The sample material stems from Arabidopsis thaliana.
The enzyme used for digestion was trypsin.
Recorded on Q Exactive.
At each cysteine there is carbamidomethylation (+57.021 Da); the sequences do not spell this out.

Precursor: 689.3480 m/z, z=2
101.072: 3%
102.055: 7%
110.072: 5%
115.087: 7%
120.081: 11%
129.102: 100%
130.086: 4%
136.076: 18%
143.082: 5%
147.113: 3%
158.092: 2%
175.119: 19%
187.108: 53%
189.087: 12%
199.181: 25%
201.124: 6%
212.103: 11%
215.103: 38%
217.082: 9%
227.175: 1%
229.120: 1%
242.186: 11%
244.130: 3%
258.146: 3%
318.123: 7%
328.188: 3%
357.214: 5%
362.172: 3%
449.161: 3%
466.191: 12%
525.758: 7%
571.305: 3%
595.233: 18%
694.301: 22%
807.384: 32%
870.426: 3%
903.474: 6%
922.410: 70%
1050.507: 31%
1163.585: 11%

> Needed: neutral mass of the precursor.
1376.681 Da, i.e. (m/z − 1.00728) × 2.

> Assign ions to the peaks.
y7	922.410
a2	187.108
b2	215.103
y6	807.384
y8	1050.507
y5	694.301
y1	175.119
y4	595.233
y3	466.191
int. LK	242.186
y9	1163.585
y2-NH3	318.123
imm E	102.055
y8^2	525.758
int. DL-CO	201.124
int. LKD	357.214
b5	571.305
int. KD	244.130
b3	328.188
y3-NH3	449.161
y1-NH3	158.092
int. DL	229.120

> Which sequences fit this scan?
DVLKDLVEMCR
ID confidence: 0.99

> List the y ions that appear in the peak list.
y1, y3, y4, y5, y6, y7, y8 and y9.

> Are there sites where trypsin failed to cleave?
Cleavage did not occur after K4; the total is 1.